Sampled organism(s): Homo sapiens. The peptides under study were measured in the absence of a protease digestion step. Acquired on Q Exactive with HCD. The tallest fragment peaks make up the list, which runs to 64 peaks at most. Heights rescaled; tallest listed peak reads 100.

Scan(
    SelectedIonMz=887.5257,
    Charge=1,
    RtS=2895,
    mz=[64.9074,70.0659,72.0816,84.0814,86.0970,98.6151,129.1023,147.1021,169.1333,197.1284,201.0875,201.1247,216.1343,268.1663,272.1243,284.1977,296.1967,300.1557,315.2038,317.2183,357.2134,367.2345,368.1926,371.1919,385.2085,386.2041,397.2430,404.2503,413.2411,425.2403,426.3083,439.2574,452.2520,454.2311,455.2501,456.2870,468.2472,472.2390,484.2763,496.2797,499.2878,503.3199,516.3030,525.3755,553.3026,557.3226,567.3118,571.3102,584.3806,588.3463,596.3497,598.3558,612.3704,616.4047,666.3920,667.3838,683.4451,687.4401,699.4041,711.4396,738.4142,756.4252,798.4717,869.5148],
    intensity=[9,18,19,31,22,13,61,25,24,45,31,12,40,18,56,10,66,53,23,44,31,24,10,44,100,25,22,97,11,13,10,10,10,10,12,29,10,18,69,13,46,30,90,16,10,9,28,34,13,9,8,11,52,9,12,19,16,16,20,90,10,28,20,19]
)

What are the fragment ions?
- Imm-V, 72.08
- Imm-K-NH3, 84.08
- Imm-L/I, 86.10
- b2, 201.09
- b3, 272.12
- internal ALV, 284.20
- internal VSK, 315.20
- y3, 317.22
- a4, 357.21
- b4, 385.21
- y4, 404.25
- internal EALV, 413.24
- b5, 484.28
- y5, 503.32
- b6-H2O, 553.30
- b6, 571.31
- y6, 616.40
- y7, 687.44
- b7, 699.40
- b8-H2O, 738.41
- b8, 756.43
- y8-H2O, 798.47
- precursor-H2O, 869.51

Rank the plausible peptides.
AEALVSKGL
Confidence in the match: 0.90